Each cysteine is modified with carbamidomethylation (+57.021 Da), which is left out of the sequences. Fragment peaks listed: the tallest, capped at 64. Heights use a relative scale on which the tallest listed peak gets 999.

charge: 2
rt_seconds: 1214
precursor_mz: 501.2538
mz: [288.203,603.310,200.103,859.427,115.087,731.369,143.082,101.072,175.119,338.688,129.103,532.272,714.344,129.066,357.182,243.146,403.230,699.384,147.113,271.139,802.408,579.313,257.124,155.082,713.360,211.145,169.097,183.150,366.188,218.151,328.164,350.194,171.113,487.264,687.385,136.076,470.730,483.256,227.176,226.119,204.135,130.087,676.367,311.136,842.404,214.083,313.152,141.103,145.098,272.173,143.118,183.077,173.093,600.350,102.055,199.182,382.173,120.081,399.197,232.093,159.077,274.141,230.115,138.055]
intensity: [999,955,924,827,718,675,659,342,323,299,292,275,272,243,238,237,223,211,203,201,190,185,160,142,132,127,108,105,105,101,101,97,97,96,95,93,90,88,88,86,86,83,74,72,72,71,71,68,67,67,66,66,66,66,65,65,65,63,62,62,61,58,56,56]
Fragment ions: 101.072 imm Q, 102.055 imm E, 115.087 a2+, 129.066 internal AG, 143.082 b2+, 175.119 y1+, 200.103 b3+, 243.146 a4+, 257.124 internal GAQ, 271.139 b4+, 288.203 y2+, 328.164 internal AGAQ, 357.182 y6-H2O++, 366.188 y6++, 382.173 b5-NH3+, 399.197 b5+, 403.230 y3+, 532.272 y4+, 603.310 y5+, 713.360 y6-H2O+, 714.344 y6-NH3+, 731.369 y6+, 802.408 y7+, 842.404 y8-NH3+, 859.427 y8+
Ranking:
1. AAGAQAEDLR, 99%
Modifications: none; Chemical formula: C40H68N14O16; Mass error: -0.7 ppm; Intensity explained: 70%; Bonds covered: 8 of 9; Observed mass: 1000.493 Da; Order taken from the database: none

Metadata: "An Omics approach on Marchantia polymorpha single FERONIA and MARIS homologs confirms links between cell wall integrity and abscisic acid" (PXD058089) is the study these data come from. Taxonomy: Marchantia polymorpha. Sample conditions: run type: fraction series; material: thallus with rhizoids; pooled conditions: Tak-1, Tak-2, Mpfer-1, Mpmri-1; extract: strong cation exchange fractionation; fraction: SCX fraction 5. Protein cleavage by trypsin. Instrument and fragmentation method: Q Exactive Plus, HCD.